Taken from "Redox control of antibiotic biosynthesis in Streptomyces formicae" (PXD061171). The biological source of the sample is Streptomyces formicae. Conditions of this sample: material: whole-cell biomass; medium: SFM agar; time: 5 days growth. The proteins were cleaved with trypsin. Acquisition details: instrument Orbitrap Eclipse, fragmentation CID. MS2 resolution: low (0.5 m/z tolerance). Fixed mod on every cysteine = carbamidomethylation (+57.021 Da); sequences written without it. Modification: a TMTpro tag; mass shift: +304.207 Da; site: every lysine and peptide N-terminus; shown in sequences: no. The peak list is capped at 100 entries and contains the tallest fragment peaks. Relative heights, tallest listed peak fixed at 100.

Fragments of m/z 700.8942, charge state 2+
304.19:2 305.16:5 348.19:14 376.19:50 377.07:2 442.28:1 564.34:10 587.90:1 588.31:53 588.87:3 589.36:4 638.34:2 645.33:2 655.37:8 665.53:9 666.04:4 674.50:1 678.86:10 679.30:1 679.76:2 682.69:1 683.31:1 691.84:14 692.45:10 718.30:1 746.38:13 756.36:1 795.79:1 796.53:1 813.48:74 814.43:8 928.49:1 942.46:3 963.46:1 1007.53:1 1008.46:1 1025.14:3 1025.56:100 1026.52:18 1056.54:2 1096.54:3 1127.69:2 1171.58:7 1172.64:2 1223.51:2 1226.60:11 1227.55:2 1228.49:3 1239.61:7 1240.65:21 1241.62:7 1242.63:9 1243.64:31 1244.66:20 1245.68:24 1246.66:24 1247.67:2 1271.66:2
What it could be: {"APDGTPVNAVR": "99%"}
Mods: only the fixed ones
Precursor error: -0.4 ppm
Matched intensity: 60%
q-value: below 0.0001
Order not shown by the fragments: P2-D3, G4-T5, P6-V7, A9-V10
Identified fragments: 348.19 (a1), 376.19 (b1), 377.07 (b1 13C), 588.31 (b3), 655.37 (y6), 691.84 (prec-H2O^2), 746.38 (b5), 813.48 (y8), 814.43 (y8 13C), 942.46 (b7), 1025.56 (y10), 1026.52 (y10 13C), 1056.54 (b8), 1226.60 (b10), 1227.55 (b10 13C)